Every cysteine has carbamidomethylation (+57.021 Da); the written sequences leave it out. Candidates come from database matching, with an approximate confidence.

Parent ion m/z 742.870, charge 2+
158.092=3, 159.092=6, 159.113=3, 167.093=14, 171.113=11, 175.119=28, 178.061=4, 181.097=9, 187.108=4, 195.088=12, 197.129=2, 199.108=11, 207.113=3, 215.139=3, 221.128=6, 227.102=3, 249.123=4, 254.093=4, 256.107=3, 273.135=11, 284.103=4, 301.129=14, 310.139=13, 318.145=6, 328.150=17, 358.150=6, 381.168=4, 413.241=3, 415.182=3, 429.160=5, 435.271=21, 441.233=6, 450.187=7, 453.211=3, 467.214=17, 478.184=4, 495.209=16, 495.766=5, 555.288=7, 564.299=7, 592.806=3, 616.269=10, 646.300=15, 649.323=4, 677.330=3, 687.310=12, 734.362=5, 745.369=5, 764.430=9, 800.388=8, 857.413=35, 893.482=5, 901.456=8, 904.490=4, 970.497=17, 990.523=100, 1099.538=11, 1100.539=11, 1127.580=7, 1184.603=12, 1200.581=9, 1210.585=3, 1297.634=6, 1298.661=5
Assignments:
mz,ion
175.12,y1
435.27,y3
764.43,y6
990.52,y8
495.77,y8(2+)
1127.58,y9
564.30,y9(2+)
1184.60,y10
592.81,y10(2+)
301.13,b2
358.15,b3
495.21,b4
158.09,y1-17
555.29,y9-18(2+)
677.33,y11-17(2+)
284.10,b2-17
478.18,b4-17
273.14,a2
467.21,a4
167.09,GH-28 internal
195.09,GH internal
197.13,TI-18 internal
199.11,PE-28 internal
215.14,TI internal
227.10,PE internal
310.14,PET-18 internal
328.15,PET internal
381.17,WGH internal
441.23,PETI internal
159.09,imm. W
Candidate: NWGHPETIDFIR - 99%
Modifications: none
Cleavages seen: 6 of 11
Protein: Murein endopeptidase (mepA, Q5LWS6)
Residues: 77-88
Taxon: Ruegeria pomeroyi
Measured neutral mass: 1483.725 Da
Stretches of unproven order: N1-W2, P5-E6, T7-D9, F10-I11

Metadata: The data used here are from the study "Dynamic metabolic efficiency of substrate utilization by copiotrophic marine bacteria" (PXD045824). The study's record names Alteromonas macleodii and Ruegeria pomeroyi DSS-3. The sample: strain: DSS-3; material: cells; medium: acetate. Digest: trypsin. The instrument used was Orbitrap Fusion.